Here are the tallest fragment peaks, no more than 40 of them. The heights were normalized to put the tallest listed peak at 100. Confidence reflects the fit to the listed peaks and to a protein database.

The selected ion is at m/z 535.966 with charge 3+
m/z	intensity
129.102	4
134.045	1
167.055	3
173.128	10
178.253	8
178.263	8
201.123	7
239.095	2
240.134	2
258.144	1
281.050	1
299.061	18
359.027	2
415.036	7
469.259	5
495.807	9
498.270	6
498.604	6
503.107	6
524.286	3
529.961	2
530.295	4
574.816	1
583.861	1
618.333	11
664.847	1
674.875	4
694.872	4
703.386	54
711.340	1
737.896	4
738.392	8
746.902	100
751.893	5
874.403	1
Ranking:
- LSGLSFKRNRKEGGG 0.90
Elemental formula: C68H116N24O21 | Calculated monoisotopic mass: 1604.8747 Da | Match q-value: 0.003 | From protein: MARCKS-related protein (MARCKSL1, P49006) | Residues the ladder does not order: F6-G15
Fragment assignments: 173.128 = a(2), 201.123 = b(2), 240.134 = b(3)-H2O, 258.144 = b(3), 469.259 = y(13)+++, 498.270 = y(14)+++, 498.604 = y(14)+++ iso1, 529.961 = precursor-H2O+++, 530.295 = precursor-NH3+++, 574.816 = y(10)++, 618.333 = y(11)++, 674.875 = y(12)++, 694.872 = y(13)-NH3++, 703.386 = y(13)++, 737.896 = y(14)-H2O++, 738.392 = y(14)-NH3++, 746.902 = y(14)++

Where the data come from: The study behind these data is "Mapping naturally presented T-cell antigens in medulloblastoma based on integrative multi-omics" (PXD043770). The origin of the sample is Homo sapiens. The sample: material: brain tumor tissue; clinical group: medulloblastoma; extract: HLA class II immunoprecipitation (Tü39 and L243). There was no protease digestion in this experiment. Data were collected with HCD fragmentation on Orbitrap Fusion Lumos.